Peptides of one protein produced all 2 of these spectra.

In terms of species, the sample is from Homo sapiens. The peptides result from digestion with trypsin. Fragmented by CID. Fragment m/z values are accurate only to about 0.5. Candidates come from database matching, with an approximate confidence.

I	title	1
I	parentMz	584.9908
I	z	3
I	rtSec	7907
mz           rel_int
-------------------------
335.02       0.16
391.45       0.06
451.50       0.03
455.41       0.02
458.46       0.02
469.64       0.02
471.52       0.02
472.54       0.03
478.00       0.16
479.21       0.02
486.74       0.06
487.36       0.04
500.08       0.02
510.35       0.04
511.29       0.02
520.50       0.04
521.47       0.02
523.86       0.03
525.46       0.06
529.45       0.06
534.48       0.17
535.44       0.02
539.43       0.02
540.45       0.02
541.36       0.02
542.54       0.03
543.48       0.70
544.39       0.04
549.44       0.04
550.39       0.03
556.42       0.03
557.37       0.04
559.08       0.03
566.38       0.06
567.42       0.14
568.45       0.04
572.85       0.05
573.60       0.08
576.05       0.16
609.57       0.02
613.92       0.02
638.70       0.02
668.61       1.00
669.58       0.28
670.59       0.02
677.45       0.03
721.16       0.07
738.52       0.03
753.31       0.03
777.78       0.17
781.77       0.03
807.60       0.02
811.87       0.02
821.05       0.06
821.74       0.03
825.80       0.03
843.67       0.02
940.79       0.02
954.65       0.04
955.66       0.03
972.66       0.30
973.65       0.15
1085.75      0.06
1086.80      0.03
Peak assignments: 458.46 (y4), 668.61 (y6 +PL), 335.02 (y6++), 781.77 (y7 +L), 391.45 (y7++), 753.31 (y13++), 738.52 (b6), 972.66 (b8 +SF), 1085.75 (b9 +L), 543.48 (b9++), 478.00 (b8-H2O++), 534.48 (b9-H2O++), 669.58 (y6 isotope), 973.65 (b8 isotope), 1086.80 (b9 isotope)
Rank 1: FTQTPYSFLPLPTIK
Match probability: 99%

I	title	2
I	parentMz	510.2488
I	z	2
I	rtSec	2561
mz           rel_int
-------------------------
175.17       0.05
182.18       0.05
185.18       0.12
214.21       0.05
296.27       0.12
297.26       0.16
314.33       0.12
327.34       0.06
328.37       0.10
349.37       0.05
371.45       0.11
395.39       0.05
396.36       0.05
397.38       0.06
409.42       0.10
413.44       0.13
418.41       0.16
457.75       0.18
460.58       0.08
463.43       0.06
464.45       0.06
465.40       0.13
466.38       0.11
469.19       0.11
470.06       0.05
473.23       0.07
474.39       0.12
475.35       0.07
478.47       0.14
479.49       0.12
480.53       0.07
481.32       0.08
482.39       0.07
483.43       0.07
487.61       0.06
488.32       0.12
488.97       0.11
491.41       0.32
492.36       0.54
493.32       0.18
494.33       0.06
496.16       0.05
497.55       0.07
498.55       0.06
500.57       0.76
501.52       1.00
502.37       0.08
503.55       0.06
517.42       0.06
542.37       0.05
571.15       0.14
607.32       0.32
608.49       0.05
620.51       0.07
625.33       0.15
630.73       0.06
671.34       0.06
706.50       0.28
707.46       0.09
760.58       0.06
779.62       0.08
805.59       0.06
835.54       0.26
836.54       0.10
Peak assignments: 175.17 (y1 +R), 349.37 (y2 +C[+71.0371]), 478.47 (y3 +E), 607.32 (y4 +E), 706.50 (y5 +V), 835.54 (y6 +E), 418.41 (y6++), 185.18 (b2 +AL), 314.33 (b3 +E), 413.44 (b4 +V), 542.37 (b5 +E), 671.34 (b6 +E), 296.27 (b3-H2O), 395.39 (b4-H2O), 501.52 (p-H2O++), 608.49 (y4 isotope), 707.46 (y5 isotope), 836.54 (y6 isotope)
Rank 1: ALEVEEC[+71.0371]R
Match probability: 90%

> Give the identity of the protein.
Basement membrane-specific heparan sulfate proteoglycan core protein (HSPG2, P98160).